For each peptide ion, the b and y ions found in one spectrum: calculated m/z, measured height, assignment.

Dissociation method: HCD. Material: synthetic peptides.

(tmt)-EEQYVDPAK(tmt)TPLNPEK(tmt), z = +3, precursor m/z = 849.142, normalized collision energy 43
301.689 30 y(3)(2+)
359.213 599 b(1)
376.276 719 y(1)
488.255 609 b(2)
602.371 999 y(3)
616.314 759 b(3)
692.932 20 y(8)(2+)
716.414 230 y(4)
728.450 10 y(9)(2+)
759.914 110 b(9)(2+)
776.977 130 y(10)(2+)
779.377 430 b(4)
810.438 30 b(10)(2+)
829.498 50 y(5)
834.490 10 y(11)(2+)
878.446 150 b(5)
926.551 240 y(6)
993.473 599 b(6)
1027.599 50 y(7)
1090.525 10 b(7)
1161.562 30 b(8)

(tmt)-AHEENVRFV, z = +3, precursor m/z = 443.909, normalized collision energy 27
118.086 70 y(1)
219.637 649 b(2)(2+)
265.155 100 y(2)
284.158 979 b(3)(2+)
301.207 270 b(1)
317.687 20 y(5)(2+)
348.679 939 b(4)(2+)
405.701 410 b(5)(2+)
421.256 410 y(3)
446.730 60 y(7)(2+)
455.235 30 b(6)(2+)
520.324 310 y(4)
533.286 100 b(7)(2+)
567.309 230 b(3)
606.820 60 b(8)(2+)
634.367 999 y(5)
696.351 40 b(4)
763.410 669 y(6)
892.452 270 y(7)

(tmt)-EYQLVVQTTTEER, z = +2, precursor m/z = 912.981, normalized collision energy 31
175.119 490 y(1)
304.162 639 y(2)
359.213 779 b(1)
433.204 50 y(3)
522.276 340 b(2)
534.252 50 y(4)
635.299 130 y(5)
650.335 659 b(3)
736.347 170 y(6)
763.419 729 b(4)
862.487 999 b(5)
864.406 370 y(7)
961.556 589 b(6)
963.474 659 y(8)
1062.543 579 y(9)
1089.614 270 b(7)
1175.627 400 y(10)
1190.662 140 b(8)
1303.685 300 y(11)
1466.749 559 y(12)
1521.800 170 b(11)
1650.842 190 b(12)

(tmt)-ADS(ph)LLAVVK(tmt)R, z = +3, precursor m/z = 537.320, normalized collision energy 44
175.119 999 y(1)
266.692 30 y(2)(2+)
301.207 220 b(1)
316.226 110 y(3)(2+)
365.760 150 y(4)(2+)
401.279 210 y(5)(2+)
416.234 549 b(2)
457.821 150 y(6)(2+)
514.363 190 y(7)(2+)
532.377 50 y(2)
631.445 130 y(3)
801.551 230 y(5)
809.401 60 b(5)
914.635 120 y(6)

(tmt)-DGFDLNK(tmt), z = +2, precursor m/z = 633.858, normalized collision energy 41
345.197 400 b(1)
376.276 320 y(1)
402.219 200 b(2)
490.319 240 y(2)
549.287 150 b(3)
603.403 390 y(3)
664.314 999 b(4)
718.430 110 y(4)
777.398 130 b(5)
865.498 30 y(5)
891.441 120 b(6)
922.520 160 y(6)

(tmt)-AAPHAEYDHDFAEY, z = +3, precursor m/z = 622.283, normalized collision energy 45
182.081 170 y(1)
301.207 180 b(1)
303.682 569 b(4)(2+)
339.200 250 b(5)(2+)
372.244 999 b(2)
403.722 360 b(6)(2+)
469.297 300 b(3)
485.253 60 b(7)(2+)
542.767 549 b(8)(2+)
606.356 140 b(4)
611.296 40 b(9)(2+)
668.810 80 b(10)(2+)
677.393 50 b(5)
806.436 50 b(6)
969.499 20 b(7)
1084.526 50 b(8)

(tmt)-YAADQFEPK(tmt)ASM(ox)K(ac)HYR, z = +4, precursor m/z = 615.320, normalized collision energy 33
175.119 60 y(1)
238.124 20 y(3)(2+)
338.182 60 y(2)
393.234 60 b(1)
440.211 30 y(6)(2+)
464.271 200 b(2)
468.926 200 y(9)(3+)
475.241 70 y(3)
475.729 20 y(7)(2+)
511.940 20 y(10)(3+)
535.308 340 b(3)
560.962 10 y(11)(3+)
603.649 10 y(12)(3+)
645.347 60 y(4)
650.335 509 b(4)
654.358 60 y(8)(2+)
689.349 10 y(15)(3+)
702.885 999 y(9)(2+)
754.911 20 b(9)(2+)
767.406 200 y(10)(2+)
778.393 569 b(5)
790.430 20 b(10)(2+)
792.382 20 y(5)
840.940 130 y(11)(2+)
879.414 30 y(6)
907.463 20 b(12)(2+)
925.462 90 b(6)
950.451 20 y(7)
1054.504 60 b(7)

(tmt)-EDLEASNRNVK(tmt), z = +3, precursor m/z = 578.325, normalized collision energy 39
359.213 190 b(1)
373.248 50 y(4)(2+)
376.276 779 y(1)
430.269 60 y(5)(2+)
473.785 40 y(6)(2+)
474.240 819 b(2)
475.344 310 y(2)
509.304 999 y(7)(2+)
572.793 200 b(8)(2+)
573.825 100 y(8)(2+)
587.324 330 b(3)
589.387 420 y(3)
629.815 160 b(9)(2+)
630.367 899 y(9)(2+)
679.349 120 b(10)(2+)
687.881 320 y(10)(2+)
716.366 689 b(4)
787.404 310 b(5)
874.436 90 b(6)
988.478 60 b(7)
1017.600 40 y(7)

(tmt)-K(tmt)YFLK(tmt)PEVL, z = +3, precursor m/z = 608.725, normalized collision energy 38
132.102 125 y(1)
231.170 281 y(2)
294.218 500 b(1)(2+)
375.749 500 b(2)(2+)
449.284 937 b(3)(2+)
457.266 500 y(4)
505.826 531 b(4)(2+)
587.428 187 b(1)
684.455 999 b(5)(2+)
750.491 62 b(2)
797.502 219 b(7)(2+)
814.524 343 y(5)
897.560 125 b(3)
927.608 156 y(6)
1010.644 156 b(4)
1074.676 94 y(7)
1237.739 125 y(8)

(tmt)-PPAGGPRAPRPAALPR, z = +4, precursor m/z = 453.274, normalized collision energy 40
175.119 999 y(1)
272.172 430 y(2)
312.695 70 y(6)(2+)
327.223 350 b(1)
385.256 80 y(3)
396.238 140 b(10)(3+)
431.758 230 b(7)(2+)
439.272 180 y(8)(2+)
452.268 90 b(12)(3+)
456.293 330 y(4)
467.277 220 b(8)(2+)
474.791 270 y(9)(2+)
475.947 130 b(13)(3+)
513.642 70 b(14)(3+)
515.803 50 b(9)(2+)
527.330 280 y(5)
552.334 310 b(4)
593.854 60 b(10)(2+)
609.356 220 b(5)
624.383 649 y(6)
677.899 80 b(12)(2+)
693.907 50 y(14)(2+)
713.417 170 b(13)(2+)
742.434 390 y(15)(2+)

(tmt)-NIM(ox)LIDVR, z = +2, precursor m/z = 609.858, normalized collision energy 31
175.119 60 y(1)
274.187 999 y(2)
344.213 40 b(1)
457.297 50 b(2)
604.333 30 b(3)
717.417 40 b(4)
830.501 30 b(5)
945.528 460 b(6)
1044.596 20 b(7)

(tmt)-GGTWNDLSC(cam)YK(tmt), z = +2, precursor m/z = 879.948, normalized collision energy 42
287.192 300 b(1)
344.213 340 b(2)
376.276 549 y(1)
445.261 559 b(3)
539.339 280 y(2)
631.340 180 b(4)
699.370 230 y(3)
745.383 240 b(5)
786.402 250 y(4)
860.410 999 b(6)
899.486 160 y(5)
973.494 100 b(7)
1014.513 50 y(6)
1060.526 60 b(8)
1128.556 40 y(7)

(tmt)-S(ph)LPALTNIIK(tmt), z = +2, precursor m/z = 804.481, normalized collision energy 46
376.276 999 y(1)
397.169 440 b(1)
489.360 509 y(2)
510.253 40 b(2)
602.444 150 y(3)
678.343 60 b(4)
716.487 90 y(4)
817.534 130 y(5)
930.619 20 y(6)
1001.656 30 y(7)
1098.708 70 y(8)